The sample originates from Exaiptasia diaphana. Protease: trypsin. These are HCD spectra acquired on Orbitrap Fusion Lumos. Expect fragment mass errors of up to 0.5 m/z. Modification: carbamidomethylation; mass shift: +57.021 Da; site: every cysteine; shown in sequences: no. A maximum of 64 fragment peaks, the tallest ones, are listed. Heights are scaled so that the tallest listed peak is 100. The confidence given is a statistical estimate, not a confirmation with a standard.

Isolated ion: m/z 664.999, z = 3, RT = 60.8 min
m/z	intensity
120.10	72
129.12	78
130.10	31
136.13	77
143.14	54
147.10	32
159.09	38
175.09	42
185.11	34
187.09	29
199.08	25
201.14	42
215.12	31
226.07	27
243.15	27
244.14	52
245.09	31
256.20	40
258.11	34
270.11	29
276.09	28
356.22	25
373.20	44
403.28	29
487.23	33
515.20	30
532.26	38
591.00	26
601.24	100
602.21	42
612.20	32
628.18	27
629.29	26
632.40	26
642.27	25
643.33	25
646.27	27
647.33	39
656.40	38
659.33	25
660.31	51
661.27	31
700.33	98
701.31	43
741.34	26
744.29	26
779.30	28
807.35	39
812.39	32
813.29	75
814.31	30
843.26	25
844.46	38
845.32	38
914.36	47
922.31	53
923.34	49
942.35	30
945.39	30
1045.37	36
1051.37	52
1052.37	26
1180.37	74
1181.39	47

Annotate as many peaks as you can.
{"Imm-F": 120.10, "y1": 175.09, "y3(2+)": 187.09, "b2": 256.20, "y2": 276.09, "y3-NH3": 356.22, "y3": 373.20, "b3": 403.28, "y4": 487.23, "b4-NH3": 515.20, "b4": 532.26, "b9(2+)": 591.00, "y5": 601.24, "y5 M+1": 602.21, "b5-H2O": 642.27, "b5-NH3": 643.33, "b10(2+)": 647.33, "b5": 660.31, "y6": 700.33, "y6 M+1": 701.31, "a6": 779.30, "b6": 807.35, "y7": 813.29, "y7 M+1": 814.31, "b7": 922.31, "y8": 942.35, "b8": 1051.37, "b8 M+1": 1052.37, "b9": 1180.37, "b9 M+1": 1181.39}

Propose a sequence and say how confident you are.
1. RVFEQFDEELVNNPTR: 99%

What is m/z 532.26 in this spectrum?
The annotation at m/z 532.26 is b4, which stands for the first 4 residues (RVFE), charge 1+.

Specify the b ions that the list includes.
b2, b3, b4, b5, b6, b7, b8, b9 and b10.

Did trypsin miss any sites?
1: after R1.

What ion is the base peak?
The ion observed at m/z 601.24 is y5. It represents the last 5 residues (NNPTR), charge 1+.